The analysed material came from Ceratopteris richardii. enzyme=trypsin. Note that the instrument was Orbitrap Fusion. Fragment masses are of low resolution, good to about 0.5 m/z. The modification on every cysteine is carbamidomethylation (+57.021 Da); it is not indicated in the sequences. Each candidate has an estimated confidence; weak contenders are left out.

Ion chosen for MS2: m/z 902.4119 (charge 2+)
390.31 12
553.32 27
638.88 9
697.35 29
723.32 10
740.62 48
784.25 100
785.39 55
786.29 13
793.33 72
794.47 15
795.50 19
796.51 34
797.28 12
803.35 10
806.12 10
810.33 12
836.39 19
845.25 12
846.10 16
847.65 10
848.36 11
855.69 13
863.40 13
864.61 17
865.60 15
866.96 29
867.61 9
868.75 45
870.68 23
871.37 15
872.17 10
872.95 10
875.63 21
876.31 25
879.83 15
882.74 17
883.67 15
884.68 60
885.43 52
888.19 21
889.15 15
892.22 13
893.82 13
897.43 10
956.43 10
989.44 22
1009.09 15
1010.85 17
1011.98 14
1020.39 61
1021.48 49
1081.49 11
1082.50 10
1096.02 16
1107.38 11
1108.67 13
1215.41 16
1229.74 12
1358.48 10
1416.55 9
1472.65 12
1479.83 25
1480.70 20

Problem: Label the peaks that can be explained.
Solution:
697.35,y5
784.25,y6 +S
897.43,y7 +I
1081.49,y9 +AL
1472.65,y12 +DEM[Oxidation]
810.33,y13²⁺ +M[Oxidation]
866.96,y14²⁺ +L
723.32,b6
1020.39,b9 +ALI
1107.38,b10 +S
785.39,y6 iso1
1021.48,b9 iso1

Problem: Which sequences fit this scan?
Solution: ALM[Oxidation]DEM[Oxidation]ALISTEEYR
Confidence in the match: 99%

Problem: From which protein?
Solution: phosphoenolpyruvate carboxylase (KP509_13G014900, A0A8T2TFL7), residues 718 to 732.

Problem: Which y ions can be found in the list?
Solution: y5, y6, y7, y9, y12, y13 and y14.

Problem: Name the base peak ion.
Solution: The signal at m/z 784.25 is annotated y6: the last 6 residues (STEEYR), charge 1+.

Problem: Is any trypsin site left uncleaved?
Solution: No site was missed.